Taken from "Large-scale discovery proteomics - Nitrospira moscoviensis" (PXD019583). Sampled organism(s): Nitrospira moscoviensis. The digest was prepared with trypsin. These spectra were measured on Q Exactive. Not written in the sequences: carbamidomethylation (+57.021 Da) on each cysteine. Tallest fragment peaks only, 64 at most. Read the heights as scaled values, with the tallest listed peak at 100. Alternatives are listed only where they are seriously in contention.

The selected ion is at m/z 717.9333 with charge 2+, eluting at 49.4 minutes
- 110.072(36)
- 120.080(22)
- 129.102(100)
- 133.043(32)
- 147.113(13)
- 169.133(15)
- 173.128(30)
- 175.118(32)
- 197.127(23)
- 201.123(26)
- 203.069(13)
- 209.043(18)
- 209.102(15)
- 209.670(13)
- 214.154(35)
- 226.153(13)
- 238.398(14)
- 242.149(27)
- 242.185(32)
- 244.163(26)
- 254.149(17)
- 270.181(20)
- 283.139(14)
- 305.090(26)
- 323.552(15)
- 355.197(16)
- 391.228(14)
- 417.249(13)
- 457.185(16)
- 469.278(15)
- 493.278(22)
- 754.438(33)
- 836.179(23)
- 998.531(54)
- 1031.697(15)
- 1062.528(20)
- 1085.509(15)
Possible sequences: {"QIVVQLPGVKEPK": "90%"}
PTMs: none | Precursor mass error: -6.0 ppm | Matched intensity: 30% | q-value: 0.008 | Neutral mass: 1433.852 Da
Ions assigned:
129.10 → y1-H2O
147.11 → y1
214.15 → a2
226.15 → y2-H2O
242.15 → b2
244.16 → y2
355.20 → y3-H2O
754.44 → y7